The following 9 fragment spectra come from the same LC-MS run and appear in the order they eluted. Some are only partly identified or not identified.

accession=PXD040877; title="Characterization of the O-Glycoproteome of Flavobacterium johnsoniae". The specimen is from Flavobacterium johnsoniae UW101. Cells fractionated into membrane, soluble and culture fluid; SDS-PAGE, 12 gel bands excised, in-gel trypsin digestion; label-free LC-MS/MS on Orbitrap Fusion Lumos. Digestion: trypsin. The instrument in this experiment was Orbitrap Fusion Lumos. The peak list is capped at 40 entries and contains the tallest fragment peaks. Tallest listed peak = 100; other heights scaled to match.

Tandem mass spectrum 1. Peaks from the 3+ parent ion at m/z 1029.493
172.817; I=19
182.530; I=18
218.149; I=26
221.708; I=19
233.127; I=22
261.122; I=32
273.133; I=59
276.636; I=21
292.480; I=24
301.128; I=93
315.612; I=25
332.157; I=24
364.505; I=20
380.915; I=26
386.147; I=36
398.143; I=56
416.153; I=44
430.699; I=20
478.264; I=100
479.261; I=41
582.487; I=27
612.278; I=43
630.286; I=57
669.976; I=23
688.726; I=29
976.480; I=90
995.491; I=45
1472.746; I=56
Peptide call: HYDITPC[Carbamidomethyl]QTC[Carbamidomethyl]PLKPGDKVPYTHPYAK [90%]
Protein: Uncharacterized protein (Fjoh_3723, A5FDI8)
Residues: 34-59
Protein's organism: Flavobacterium johnsoniae
Fragment annotation:
172.817; I=19 (unassigned)
182.530; I=18 (unassigned)
218.149; I=26 (y2)
221.708; I=19 (unassigned)
233.127; I=22 (int PY-CO)
261.122; I=32 (int PY)
273.133; I=59 (a2)
276.636; I=21 (unassigned)
292.480; I=24 (unassigned)
301.128; I=93 (b2)
315.612; I=25 (unassigned)
332.157; I=24 (int PYA)
364.505; I=20 (unassigned)
380.915; I=26 (unassigned)
386.147; I=36 (int PC[Carbamidomethyl]Q)
398.143; I=56 (b3-H2O)
416.153; I=44 (b3)
430.699; I=20 (unassigned)
478.264; I=100 (y4)
479.261; I=41 (unassigned)
582.487; I=27 (unassigned)
612.278; I=43 (b5-H2O)
630.286; I=57 (b5)
669.976; I=23 (unassigned)
688.726; I=29 (unassigned)
976.480; I=90 (y8)
995.491; I=45 (unassigned)
1472.746; I=56 (y13)

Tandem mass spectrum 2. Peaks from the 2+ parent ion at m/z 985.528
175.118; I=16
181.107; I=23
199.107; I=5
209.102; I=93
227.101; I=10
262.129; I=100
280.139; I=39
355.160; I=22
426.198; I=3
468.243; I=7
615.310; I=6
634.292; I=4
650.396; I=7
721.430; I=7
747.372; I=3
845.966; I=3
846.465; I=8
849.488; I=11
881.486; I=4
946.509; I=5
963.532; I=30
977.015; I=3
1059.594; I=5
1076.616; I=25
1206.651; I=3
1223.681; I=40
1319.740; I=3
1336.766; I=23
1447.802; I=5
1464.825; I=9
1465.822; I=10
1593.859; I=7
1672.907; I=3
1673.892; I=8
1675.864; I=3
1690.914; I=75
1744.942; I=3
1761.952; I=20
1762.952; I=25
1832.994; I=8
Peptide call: HAAPEQLFLNQASFIKR [99%]
Protein: Transcription-repair-coupling factor (mfd, A5FKM8)
Residues: 285-301
Protein's organism: Flavobacterium johnsoniae
Fragment annotation:
175.118; I=16 (y1)
181.107; I=23 (a2)
199.107; I=5 (int PE-CO)
209.102; I=93 (b2)
227.101; I=10 (int PE)
262.129; I=100 (b3-H2O)
280.139; I=39 (b3)
355.160; I=22 (int PEQ)
426.198; I=3 (int APEQ)
468.243; I=7 (int PEQL)
615.310; I=6 (int PEQLF)
634.292; I=4 (b6)
650.396; I=7 (y5)
721.430; I=7 (y6)
747.372; I=3 (b7)
845.966; I=3 (y14++)
846.465; I=8 (unassigned)
849.488; I=11 (y7)
881.486; I=4 (y15++)
946.509; I=5 (y8-NH3)
963.532; I=30 (y8)
977.015; I=3 (p-NH3++)
1059.594; I=5 (y9-NH3)
1076.616; I=25 (y9)
1206.651; I=3 (y10-NH3)
1223.681; I=40 (y10)
1319.740; I=3 (y11-NH3)
1336.766; I=23 (y11)
1447.802; I=5 (y12-NH3)
1464.825; I=9 (y12)
1465.822; I=10 (y12 M+1)
1593.859; I=7 (y13)
1672.907; I=3 (y14-H2O)
1673.892; I=8 (y14-NH3)
1675.864; I=3 (unassigned)
1690.914; I=75 (y14)
1744.942; I=3 (y15-NH3)
1761.952; I=20 (y15)
1762.952; I=25 (y15 M+1)
1832.994; I=8 (y16)

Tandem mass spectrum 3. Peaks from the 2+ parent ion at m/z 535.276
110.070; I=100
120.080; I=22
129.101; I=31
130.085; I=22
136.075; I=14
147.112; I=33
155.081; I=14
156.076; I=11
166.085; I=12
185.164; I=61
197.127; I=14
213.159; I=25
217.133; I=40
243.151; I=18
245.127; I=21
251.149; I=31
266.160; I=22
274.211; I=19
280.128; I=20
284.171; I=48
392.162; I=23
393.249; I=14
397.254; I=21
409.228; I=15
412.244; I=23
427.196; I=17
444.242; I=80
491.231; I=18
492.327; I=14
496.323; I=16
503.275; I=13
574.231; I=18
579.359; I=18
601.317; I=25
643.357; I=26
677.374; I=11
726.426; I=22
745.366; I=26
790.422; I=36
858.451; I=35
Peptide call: [Gln->pyro-Glu]-QAPFM[Oxidation]VLHK [99%]
Protein: N-acetylmuramoyl-L-alanine amidase (Fjoh_4585, A5FB32)
Residues: 201-209
Protein's organism: Flavobacterium johnsoniae
Fragment annotation:
110.070; I=100 (imm. H)
120.080; I=22 (imm. F)
129.101; I=31 (y1-H2O)
130.085; I=22 (y1-NH3)
136.075; I=14 (unassigned)
147.112; I=33 (y1)
155.081; I=14 (a2)
156.076; I=11 (unassigned)
166.085; I=12 (unassigned)
185.164; I=61 (int VL-CO)
197.127; I=14 (unassigned)
213.159; I=25 (int VL)
217.133; I=40 (int PF-CO)
243.151; I=18 (unassigned)
245.127; I=21 (int PF)
251.149; I=31 (int LH)
266.160; I=22 (y2-H2O)
274.211; I=19 (unassigned)
280.128; I=20 (b3)
284.171; I=48 (y2)
392.162; I=23 (int PFM[Oxidation])
393.249; I=14 (unassigned)
397.254; I=21 (y3)
409.228; I=15 (unassigned)
412.244; I=23 (y7-CH4SO++)
427.196; I=17 (b4)
444.242; I=80 (y7++)
491.231; I=18 (int PFM[Oxidation]V)
492.327; I=14 (unassigned)
496.323; I=16 (y4)
503.275; I=13 (p-CH4SO++)
574.231; I=18 (b5)
579.359; I=18 (y5-CH4SO)
601.317; I=25 (unassigned)
643.357; I=26 (y5)
677.374; I=11 (unassigned)
726.426; I=22 (y6-CH4SO)
745.366; I=26 (unassigned)
790.422; I=36 (y6)
858.451; I=35 (unassigned)

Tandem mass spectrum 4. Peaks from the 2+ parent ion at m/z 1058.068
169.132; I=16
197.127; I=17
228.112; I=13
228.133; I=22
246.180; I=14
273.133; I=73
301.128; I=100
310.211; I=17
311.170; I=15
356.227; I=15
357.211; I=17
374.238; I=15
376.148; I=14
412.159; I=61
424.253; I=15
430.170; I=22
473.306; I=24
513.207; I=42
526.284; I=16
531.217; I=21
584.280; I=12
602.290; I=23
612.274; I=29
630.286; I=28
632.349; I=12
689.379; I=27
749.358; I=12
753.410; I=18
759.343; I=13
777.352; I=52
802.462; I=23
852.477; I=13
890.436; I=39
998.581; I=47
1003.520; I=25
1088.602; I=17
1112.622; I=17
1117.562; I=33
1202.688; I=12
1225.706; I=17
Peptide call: LSVSNDGGALLTLLEGPPHPK [60%]
Fragment annotation:
169.132; I=16 (unassigned)
197.127; I=17 (unassigned)
228.112; I=13 (unassigned)
228.133; I=22 (unassigned)
246.180; I=14 (unassigned)
273.133; I=73 (unassigned)
301.128; I=100 (unassigned)
310.211; I=17 (unassigned)
311.170; I=15 (unassigned)
356.227; I=15 (unassigned)
357.211; I=17 (unassigned)
374.238; I=15 (unassigned)
376.148; I=14 (unassigned)
412.159; I=61 (unassigned)
424.253; I=15 (unassigned)
430.170; I=22 (unassigned)
473.306; I=24 (unassigned)
513.207; I=42 (unassigned)
526.284; I=16 (unassigned)
531.217; I=21 (unassigned)
584.280; I=12 (unassigned)
602.290; I=23 (unassigned)
612.274; I=29 (unassigned)
630.286; I=28 (unassigned)
632.349; I=12 (y6)
689.379; I=27 (unassigned)
749.358; I=12 (unassigned)
753.410; I=18 (unassigned)
759.343; I=13 (unassigned)
777.352; I=52 (unassigned)
802.462; I=23 (unassigned)
852.477; I=13 (unassigned)
890.436; I=39 (unassigned)
998.581; I=47 (unassigned)
1003.520; I=25 (unassigned)
1088.602; I=17 (y10)
1112.622; I=17 (unassigned)
1117.562; I=33 (unassigned)
1202.688; I=12 (unassigned)
1225.706; I=17 (unassigned)

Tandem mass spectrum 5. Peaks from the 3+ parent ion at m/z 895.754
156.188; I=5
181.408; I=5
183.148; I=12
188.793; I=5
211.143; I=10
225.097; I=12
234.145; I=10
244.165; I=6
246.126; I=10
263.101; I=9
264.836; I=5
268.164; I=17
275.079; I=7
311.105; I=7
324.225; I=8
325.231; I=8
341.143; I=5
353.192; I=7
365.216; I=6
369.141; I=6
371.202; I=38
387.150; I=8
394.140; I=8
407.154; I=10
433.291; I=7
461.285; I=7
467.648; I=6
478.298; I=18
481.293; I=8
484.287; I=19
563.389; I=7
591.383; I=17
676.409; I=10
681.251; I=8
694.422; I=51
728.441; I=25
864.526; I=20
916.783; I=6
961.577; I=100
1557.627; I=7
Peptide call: VGDDFYM[Oxidation]TASSFNC[Carbamidomethyl]IPGLPILHSK [90%]
Protein: Candidate beta-xylosidase/alpha-L-arabinofuranosidase Glycoside hydrolase family 43 (Fjoh_4249, A5FC13)
Residues: 50-73
Protein's organism: Flavobacterium johnsoniae
Fragment annotation:
156.188; I=5 (unassigned)
181.408; I=5 (unassigned)
183.148; I=12 (int IP-CO)
188.793; I=5 (unassigned)
211.143; I=10 (int IP)
225.097; I=12 (int HS)
234.145; I=10 (y2)
244.165; I=6 (unassigned)
246.126; I=10 (unassigned)
263.101; I=9 (int DF)
264.836; I=5 (unassigned)
268.164; I=17 (int IPG)
275.079; I=7 (int NC[Carbamidomethyl])
311.105; I=7 (int YM[Oxidation])
324.225; I=8 (int LPI)
325.231; I=8 (unassigned)
341.143; I=5 (unassigned)
353.192; I=7 (y3-H2O)
365.216; I=6 (int PGLP)
369.141; I=6 (b4-H2O)
371.202; I=38 (y3)
387.150; I=8 (b4)
394.140; I=8 (unassigned)
407.154; I=10 (int M[Oxidation]TAS)
433.291; I=7 (unassigned)
461.285; I=7 (int PILH)
467.648; I=6 (unassigned)
478.298; I=18 (int PGLPI)
481.293; I=8 (y9++)
484.287; I=19 (y4)
563.389; I=7 (unassigned)
591.383; I=17 (int PGLPIL)
676.409; I=10 (y6-H2O)
681.251; I=8 (unassigned)
694.422; I=51 (y6)
728.441; I=25 (unassigned)
864.526; I=20 (y8)
916.783; I=6 (unassigned)
961.577; I=100 (y9)
1557.627; I=7 (unassigned)

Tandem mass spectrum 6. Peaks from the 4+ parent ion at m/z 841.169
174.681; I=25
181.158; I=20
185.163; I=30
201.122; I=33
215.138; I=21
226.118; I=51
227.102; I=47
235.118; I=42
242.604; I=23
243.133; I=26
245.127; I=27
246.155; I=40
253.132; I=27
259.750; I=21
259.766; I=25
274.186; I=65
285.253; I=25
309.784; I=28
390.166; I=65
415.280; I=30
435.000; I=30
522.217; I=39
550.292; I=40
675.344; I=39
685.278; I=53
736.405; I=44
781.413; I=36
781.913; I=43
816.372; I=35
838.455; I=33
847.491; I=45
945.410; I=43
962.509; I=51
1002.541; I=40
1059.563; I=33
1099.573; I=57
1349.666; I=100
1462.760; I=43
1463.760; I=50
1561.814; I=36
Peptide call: EPSPEYIEAVENSELLVISYHDFFHLRK [90%]
Protein: Cyclic nucleotide-binding protein (Fjoh_3217, A5FEX7)
Residues: 89-116
Protein's organism: Flavobacterium johnsoniae
Fragment annotation:
174.681; I=25 (unassigned)
181.158; I=20 (unassigned)
185.163; I=30 (unassigned)
201.122; I=33 (int IS)
215.138; I=21 (int IE-CO)
226.118; I=51 (unassigned)
227.102; I=47 (b2)
235.118; I=42 (unassigned)
242.604; I=23 (unassigned)
243.133; I=26 (int IE)
245.127; I=27 (unassigned)
246.155; I=40 (unassigned)
253.132; I=27 (unassigned)
259.750; I=21 (unassigned)
259.766; I=25 (unassigned)
274.186; I=65 (unassigned)
285.253; I=25 (unassigned)
309.784; I=28 (unassigned)
390.166; I=65 (int PEY)
415.280; I=30 (unassigned)
435.000; I=30 (unassigned)
522.217; I=39 (b5-H2O)
550.292; I=40 (y8++)
675.344; I=39 (y10++)
685.278; I=53 (b6-H2O)
736.405; I=44 (unassigned)
781.413; I=36 (y12++)
781.913; I=43 (y12++ M+1)
816.372; I=35 (b7)
838.455; I=33 (unassigned)
847.491; I=45 (y6)
945.410; I=43 (b8)
962.509; I=51 (y7)
1002.541; I=40 (y16++)
1059.563; I=33 (y17++)
1099.573; I=57 (y8)
1349.666; I=100 (y10)
1462.760; I=43 (y11)
1463.760; I=50 (y11 M+1)
1561.814; I=36 (y12)

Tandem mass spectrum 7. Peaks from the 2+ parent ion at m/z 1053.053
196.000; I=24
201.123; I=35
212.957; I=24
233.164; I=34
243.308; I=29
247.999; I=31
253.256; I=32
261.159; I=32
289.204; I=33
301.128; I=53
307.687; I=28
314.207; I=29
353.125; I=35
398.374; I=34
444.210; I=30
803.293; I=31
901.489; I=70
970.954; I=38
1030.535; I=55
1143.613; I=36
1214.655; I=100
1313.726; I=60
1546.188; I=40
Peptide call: LFVEGM[Oxidation]VVAIEPMINLGTR [90%]
Protein: Methionine aminopeptidase (map, A5FJ24)
Residues: 191-209
Protein's organism: Flavobacterium johnsoniae
Fragment annotation:
196.000; I=24 (unassigned)
201.123; I=35 (unassigned)
212.957; I=24 (unassigned)
233.164; I=34 (a2)
243.308; I=29 (unassigned)
247.999; I=31 (unassigned)
253.256; I=32 (unassigned)
261.159; I=32 (b2)
289.204; I=33 (unassigned)
301.128; I=53 (unassigned)
307.687; I=28 (unassigned)
314.207; I=29 (unassigned)
353.125; I=35 (unassigned)
398.374; I=34 (unassigned)
444.210; I=30 (unassigned)
803.293; I=31 (unassigned)
901.489; I=70 (y8)
970.954; I=38 (unassigned)
1030.535; I=55 (y9)
1143.613; I=36 (y10)
1214.655; I=100 (y11)
1313.726; I=60 (y12)
1546.188; I=40 (unassigned)

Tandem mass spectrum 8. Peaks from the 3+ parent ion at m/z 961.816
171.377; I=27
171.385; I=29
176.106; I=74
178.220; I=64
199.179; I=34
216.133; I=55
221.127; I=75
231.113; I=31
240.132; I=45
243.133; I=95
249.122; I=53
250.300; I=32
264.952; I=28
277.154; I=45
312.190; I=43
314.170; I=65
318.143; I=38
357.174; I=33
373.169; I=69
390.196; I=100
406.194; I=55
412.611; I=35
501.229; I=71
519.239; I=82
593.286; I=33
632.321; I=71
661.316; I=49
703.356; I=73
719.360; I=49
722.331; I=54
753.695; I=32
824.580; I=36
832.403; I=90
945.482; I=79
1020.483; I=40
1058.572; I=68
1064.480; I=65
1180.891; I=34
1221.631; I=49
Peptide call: FTSKEEVNEKEVLEYILEAIENEK [99%]
Protein: YdhG-like domain-containing protein (Fjoh_2204, A5FHU1)
Residues: 94-117
Protein's organism: Flavobacterium johnsoniae
Fragment annotation:
171.377; I=27 (unassigned)
171.385; I=29 (unassigned)
176.106; I=74 (unassigned)
178.220; I=64 (unassigned)
199.179; I=34 (unassigned)
216.133; I=55 (int SK)
221.127; I=75 (a2)
231.113; I=31 (b2-H2O)
240.132; I=45 (unassigned)
243.133; I=95 (int LE)
249.122; I=53 (b2)
250.300; I=32 (unassigned)
264.952; I=28 (unassigned)
277.154; I=45 (int YI)
312.190; I=43 (unassigned)
314.170; I=65 (int LEA)
318.143; I=38 (b3-H2O)
357.174; I=33 (int IEN)
373.169; I=69 (y3-NH3)
390.196; I=100 (y3)
406.194; I=55 (int LEY)
412.611; I=35 (unassigned)
501.229; I=71 (y4-H2O)
519.239; I=82 (y4)
593.286; I=33 (b5)
632.321; I=71 (y5)
661.316; I=49 (b11++)
703.356; I=73 (y6)
719.360; I=49 (unassigned)
722.331; I=54 (b6)
753.695; I=32 (unassigned)
824.580; I=36 (unassigned)
832.403; I=90 (y7)
945.482; I=79 (y8)
1020.483; I=40 (unassigned)
1058.572; I=68 (y9)
1064.480; I=65 (b9)
1180.891; I=34 (unassigned)
1221.631; I=49 (y10)

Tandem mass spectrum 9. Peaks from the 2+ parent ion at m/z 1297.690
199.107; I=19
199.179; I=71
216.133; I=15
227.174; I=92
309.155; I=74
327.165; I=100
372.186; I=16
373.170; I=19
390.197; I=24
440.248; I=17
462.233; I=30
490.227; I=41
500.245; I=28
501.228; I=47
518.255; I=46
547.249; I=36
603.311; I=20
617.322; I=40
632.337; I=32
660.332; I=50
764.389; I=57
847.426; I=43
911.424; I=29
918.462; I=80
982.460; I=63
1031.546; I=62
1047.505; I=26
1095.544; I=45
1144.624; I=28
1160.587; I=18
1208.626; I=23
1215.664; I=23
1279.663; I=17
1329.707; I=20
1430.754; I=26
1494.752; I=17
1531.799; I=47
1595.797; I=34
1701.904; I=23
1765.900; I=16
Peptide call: LIIPTQYGITTNAIIAM[Oxidation]FVQQDK [99%]
Protein: WG repeat-containing protein (Fjoh_1108, A5FKY2)
Residues: 311-333
Protein's organism: Flavobacterium johnsoniae
Fragment annotation:
199.107; I=19 (int PT)
199.179; I=71 (a2)
216.133; I=15 (unassigned)
227.174; I=92 (b2)
309.155; I=74 (int PTQ-H2O)
327.165; I=100 (int PTQ)
372.186; I=16 (y3-H2O)
373.170; I=19 (y3-NH3)
390.197; I=24 (y3)
440.248; I=17 (int IPTQ)
462.233; I=30 (int QYGI)
490.227; I=41 (int PTQY)
500.245; I=28 (y4-H2O)
501.228; I=47 (y4-NH3)
518.255; I=46 (y4)
547.249; I=36 (int PTQYG)
603.311; I=20 (unassigned)
617.322; I=40 (y5)
632.337; I=32 (unassigned)
660.332; I=50 (int PTQYGI)
764.389; I=57 (y6)
847.426; I=43 (y7-CH4SO)
911.424; I=29 (y7)
918.462; I=80 (y8-CH4SO)
982.460; I=63 (y8)
1031.546; I=62 (y9-CH4SO)
1047.505; I=26 (unassigned)
1095.544; I=45 (y9)
1144.624; I=28 (y10-CH4SO)
1160.587; I=18 (unassigned)
1208.626; I=23 (y10)
1215.664; I=23 (y11-CH4SO)
1279.663; I=17 (y11)
1329.707; I=20 (y12-CH4SO)
1430.754; I=26 (y13-CH4SO)
1494.752; I=17 (y13)
1531.799; I=47 (y14-CH4SO)
1595.797; I=34 (y14)
1701.904; I=23 (y16-CH4SO)
1765.900; I=16 (y16)